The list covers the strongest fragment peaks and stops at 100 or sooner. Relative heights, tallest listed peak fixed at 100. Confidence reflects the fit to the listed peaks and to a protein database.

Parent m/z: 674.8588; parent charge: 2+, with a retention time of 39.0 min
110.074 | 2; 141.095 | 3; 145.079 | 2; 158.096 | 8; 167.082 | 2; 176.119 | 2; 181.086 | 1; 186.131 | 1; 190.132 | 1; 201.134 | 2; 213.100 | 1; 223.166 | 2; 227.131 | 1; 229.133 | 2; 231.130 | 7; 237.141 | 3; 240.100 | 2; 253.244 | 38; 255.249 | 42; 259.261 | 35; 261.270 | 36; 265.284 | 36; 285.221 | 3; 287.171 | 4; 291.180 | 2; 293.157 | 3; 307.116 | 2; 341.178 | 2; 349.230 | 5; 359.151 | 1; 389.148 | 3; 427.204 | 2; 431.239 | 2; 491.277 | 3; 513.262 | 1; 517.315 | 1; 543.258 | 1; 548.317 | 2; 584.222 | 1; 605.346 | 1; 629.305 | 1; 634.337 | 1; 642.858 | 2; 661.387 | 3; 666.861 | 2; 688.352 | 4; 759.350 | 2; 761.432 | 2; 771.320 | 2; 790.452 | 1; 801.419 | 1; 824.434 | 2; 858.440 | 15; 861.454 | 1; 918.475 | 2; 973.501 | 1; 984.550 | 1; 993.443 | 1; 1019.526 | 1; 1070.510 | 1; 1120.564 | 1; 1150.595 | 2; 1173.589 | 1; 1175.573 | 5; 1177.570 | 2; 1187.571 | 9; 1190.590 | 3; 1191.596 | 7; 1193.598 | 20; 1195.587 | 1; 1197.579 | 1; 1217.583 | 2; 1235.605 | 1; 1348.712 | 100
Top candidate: unidentified

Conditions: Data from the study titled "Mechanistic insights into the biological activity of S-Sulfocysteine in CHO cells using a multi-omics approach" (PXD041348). Source organism: Cricetulus griseus. Enzyme used for proteolysis: trypsin. Mass spectrometer: timsTOF Pro.